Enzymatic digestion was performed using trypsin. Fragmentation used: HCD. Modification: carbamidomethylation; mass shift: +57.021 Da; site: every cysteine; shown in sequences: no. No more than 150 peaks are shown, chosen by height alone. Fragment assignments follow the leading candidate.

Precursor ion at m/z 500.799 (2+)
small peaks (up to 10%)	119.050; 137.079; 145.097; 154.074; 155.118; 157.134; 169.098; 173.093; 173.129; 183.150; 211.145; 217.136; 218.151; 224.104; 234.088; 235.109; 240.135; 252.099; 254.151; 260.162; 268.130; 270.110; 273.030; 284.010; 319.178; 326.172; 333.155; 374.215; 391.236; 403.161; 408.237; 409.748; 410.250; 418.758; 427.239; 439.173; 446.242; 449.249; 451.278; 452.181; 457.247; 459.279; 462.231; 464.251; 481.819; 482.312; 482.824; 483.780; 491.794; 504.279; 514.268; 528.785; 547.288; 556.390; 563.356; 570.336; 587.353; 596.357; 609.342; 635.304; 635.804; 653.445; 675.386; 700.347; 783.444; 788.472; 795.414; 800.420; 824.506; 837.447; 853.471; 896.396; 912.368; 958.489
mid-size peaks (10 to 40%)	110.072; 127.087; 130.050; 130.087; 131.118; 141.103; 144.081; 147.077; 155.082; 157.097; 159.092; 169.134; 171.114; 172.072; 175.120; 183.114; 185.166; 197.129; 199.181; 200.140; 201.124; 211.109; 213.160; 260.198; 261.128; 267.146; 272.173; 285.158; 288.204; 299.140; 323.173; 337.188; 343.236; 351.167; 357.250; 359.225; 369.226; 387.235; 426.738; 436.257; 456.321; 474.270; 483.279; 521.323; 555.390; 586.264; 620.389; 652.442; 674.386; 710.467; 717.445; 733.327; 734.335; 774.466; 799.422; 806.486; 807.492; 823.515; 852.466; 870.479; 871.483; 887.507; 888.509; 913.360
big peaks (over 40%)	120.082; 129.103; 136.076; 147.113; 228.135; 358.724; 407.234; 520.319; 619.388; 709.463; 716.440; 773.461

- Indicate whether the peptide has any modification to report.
  Yes, this peptide carries oxidation on M7.

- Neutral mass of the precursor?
  The value is 999.583 Da, the product of (m/z − 1.00728) and 2.

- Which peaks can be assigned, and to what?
  - y1-H2O, 129.103
- y1-NH3, 130.087
- y1, 147.113
- a2, 200.140
- b2-NH3, 211.109
- b2, 228.135
- int. GPV, 254.151
- y2, 260.198
- b3-H2O, 267.146
- b3-NH3, 268.130
- b3, 285.158
- y3-CH4SO, 343.236
- y6 2+, 358.724
- y6 2+ isotope, 359.225
- int. IM[Oxidation]L, 374.215
- y7 2+, 387.235
- y3, 407.234
- y3 isotope, 408.237
- y4-CH4SO, 456.321
- int. PVIM[Oxidation], 457.247
- b5-NH3, 464.251
- parent-H2O 2+, 491.794
- y4, 520.319
- y4 isotope, 521.323
- y5-CH4SO, 555.390
- y5-CH4SO isotope, 556.390
- int. PVIM[Oxidation]L, 570.336
- y5, 619.388
- y5 isotope, 620.389
- y6-CH4SO, 652.442
- y6-CH4SO isotope, 653.445
- y7-CH4SO, 709.463
- y7-CH4SO isotope, 710.467
- y6, 716.440
- y6 isotope, 717.445
- y7, 773.461
- y7 isotope, 774.466
- y8-NH3, 870.479
- y8-NH3 isotope, 871.483
- y8, 887.507
- y8 isotope, 888.509

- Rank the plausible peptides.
  LNGPVIM[Oxidation]LK
Match confidence: 0.99
Competing matches: none found

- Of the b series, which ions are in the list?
  b2 and b3.

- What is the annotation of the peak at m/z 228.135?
  The peak at m/z 228.135 is b2: the first 2 residues (LN), charge 1+.